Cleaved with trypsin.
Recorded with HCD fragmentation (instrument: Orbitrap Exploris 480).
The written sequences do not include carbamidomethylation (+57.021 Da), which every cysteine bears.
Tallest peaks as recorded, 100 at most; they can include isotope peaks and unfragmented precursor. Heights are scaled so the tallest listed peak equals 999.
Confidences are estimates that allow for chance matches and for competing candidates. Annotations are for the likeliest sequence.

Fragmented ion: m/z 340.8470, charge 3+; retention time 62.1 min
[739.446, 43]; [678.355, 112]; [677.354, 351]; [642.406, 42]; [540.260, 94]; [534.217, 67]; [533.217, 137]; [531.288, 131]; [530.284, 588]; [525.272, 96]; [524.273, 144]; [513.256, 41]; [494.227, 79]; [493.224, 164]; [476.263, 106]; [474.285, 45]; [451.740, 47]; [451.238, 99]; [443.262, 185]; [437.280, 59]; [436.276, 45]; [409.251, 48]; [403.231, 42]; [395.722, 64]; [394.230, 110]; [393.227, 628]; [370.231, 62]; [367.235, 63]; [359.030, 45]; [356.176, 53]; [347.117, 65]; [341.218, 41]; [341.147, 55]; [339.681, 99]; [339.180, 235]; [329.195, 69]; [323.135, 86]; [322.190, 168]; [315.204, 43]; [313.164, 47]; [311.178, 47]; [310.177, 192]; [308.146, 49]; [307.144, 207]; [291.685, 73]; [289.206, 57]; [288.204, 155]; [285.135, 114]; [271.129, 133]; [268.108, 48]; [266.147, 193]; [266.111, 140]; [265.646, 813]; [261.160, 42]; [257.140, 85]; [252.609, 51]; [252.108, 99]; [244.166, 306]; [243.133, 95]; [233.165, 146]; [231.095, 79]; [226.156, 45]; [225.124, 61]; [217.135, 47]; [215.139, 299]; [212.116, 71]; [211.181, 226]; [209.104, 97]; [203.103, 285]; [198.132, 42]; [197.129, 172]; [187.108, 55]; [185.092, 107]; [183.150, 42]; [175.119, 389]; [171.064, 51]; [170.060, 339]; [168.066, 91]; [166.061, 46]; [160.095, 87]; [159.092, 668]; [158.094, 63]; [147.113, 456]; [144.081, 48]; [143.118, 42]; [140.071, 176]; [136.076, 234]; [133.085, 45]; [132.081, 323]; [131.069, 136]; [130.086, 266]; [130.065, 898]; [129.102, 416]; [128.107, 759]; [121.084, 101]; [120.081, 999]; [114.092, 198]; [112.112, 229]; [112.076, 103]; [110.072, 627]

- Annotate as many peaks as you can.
  175.119 y1 +R | 322.190 y2 +F | 393.227 y3 +A | 530.284 y4 +H | 265.646 y4²⁺ | 677.354 y5 +F | 339.180 y5²⁺ | 395.722 y6²⁺ +L | 158.094 y1-NH3 | 513.256 y4-NH3 | 451.238 y7-H2O²⁺ | 203.103 a2 | 110.072 imm. H | 120.081 imm. F | 121.084 imm. F+i | 266.147 y4²⁺+i | 339.681 y5²⁺+i | 394.230 y3+i | 451.740 y7-H2O²⁺+i | 531.288 y4+i | 678.355 y5+i

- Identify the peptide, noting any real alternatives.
  TELFHAFR
Confidence in the match: confident, 99%